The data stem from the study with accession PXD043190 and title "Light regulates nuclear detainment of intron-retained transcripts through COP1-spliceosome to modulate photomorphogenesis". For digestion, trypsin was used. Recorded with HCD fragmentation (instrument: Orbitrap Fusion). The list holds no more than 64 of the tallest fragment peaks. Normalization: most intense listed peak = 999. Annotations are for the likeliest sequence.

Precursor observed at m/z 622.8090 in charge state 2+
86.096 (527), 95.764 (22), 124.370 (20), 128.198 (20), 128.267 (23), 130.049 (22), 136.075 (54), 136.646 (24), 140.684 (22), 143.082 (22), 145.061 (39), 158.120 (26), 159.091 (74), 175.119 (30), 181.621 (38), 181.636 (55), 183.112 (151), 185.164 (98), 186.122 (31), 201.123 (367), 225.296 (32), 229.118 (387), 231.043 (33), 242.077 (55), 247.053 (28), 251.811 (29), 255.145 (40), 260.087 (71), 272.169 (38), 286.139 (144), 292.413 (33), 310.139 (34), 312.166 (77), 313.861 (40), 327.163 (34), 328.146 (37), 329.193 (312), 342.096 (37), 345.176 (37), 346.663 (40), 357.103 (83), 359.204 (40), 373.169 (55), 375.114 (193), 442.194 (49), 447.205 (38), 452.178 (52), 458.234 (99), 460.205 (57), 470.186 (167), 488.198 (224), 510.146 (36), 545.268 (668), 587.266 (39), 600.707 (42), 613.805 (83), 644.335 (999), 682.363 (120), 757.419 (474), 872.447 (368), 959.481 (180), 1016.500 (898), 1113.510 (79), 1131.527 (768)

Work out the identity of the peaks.
175.119,y1
272.169,y2
329.193,y3
458.234,y4
545.268,y5
644.335,y6
757.419,y7
872.447,y8
959.481,y9
1016.500,y10
1131.527,y11
229.118,b2
286.139,b3
373.169,b4
488.198,b5
255.145,y2-NH3
312.166,y3-NH3
1113.510,y11-H2O
470.186,b5-H2O
201.123,a2
345.176,a4
460.205,a5
613.805,p-H2O^2+
145.061,int GS
242.077,int DGS-H2O
260.087,int DGS
375.114,int DGSD
86.096,imm. L/I

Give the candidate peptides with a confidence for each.
IDGSDIVSEGPR 99%